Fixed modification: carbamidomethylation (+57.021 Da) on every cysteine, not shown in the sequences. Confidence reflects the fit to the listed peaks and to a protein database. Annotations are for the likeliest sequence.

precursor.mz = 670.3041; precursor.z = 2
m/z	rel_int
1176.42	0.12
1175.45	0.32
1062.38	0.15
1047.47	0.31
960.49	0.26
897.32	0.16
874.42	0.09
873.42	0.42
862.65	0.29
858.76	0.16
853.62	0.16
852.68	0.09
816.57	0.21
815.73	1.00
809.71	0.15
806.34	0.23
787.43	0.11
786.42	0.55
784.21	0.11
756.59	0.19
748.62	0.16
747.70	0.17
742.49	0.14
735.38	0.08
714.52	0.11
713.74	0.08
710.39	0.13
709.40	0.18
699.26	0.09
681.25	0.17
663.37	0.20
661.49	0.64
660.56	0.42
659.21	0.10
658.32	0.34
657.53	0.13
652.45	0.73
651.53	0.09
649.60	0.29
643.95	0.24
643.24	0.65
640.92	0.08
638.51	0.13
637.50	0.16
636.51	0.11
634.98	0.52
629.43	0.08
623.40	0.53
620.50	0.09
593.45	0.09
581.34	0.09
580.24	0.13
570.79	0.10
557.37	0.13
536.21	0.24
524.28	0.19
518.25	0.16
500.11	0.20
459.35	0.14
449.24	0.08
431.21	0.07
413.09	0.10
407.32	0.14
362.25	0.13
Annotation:
| m/z | ion |
|---|---|
| 661.49 | p-H2O^2 |
| 786.42 | y6 |
| 623.40 | y5 |
| 873.42 | y7 |
| 1175.45 | b10-H2O |
| 1047.47 | y9 |
| 960.49 | y8 |
| 536.21 | y4 or b5-H2O |
| 524.28 | y9^2 |
| 518.25 | y4-H2O |
| 1062.38 | b9-H2O |
| 407.32 | y3 |
| 1176.42 | b10-H2O 13C |
| 787.43 | y6 13C |
| 874.42 | y7 13C |
| 699.26 | b6-H2O |
| 449.24 | b4-H2O |
Candidate sequences:
1) EYSSSYSEFIK (prob. 99%)
Modified residues: none
Mass error: -3.2 ppm
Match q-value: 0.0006
Precursor neutral mass: 1338.594 Da

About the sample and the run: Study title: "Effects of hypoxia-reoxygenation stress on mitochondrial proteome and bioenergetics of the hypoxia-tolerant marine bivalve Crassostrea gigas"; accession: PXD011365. The sample derives from Magallana gigas. Sample conditions: material: gill mitochondria; extract: phosphoprotein-enriched mitochondrial proteins. The proteins were cleaved with trypsin. The fragment scans are low resolution (about ±0.5 m/z).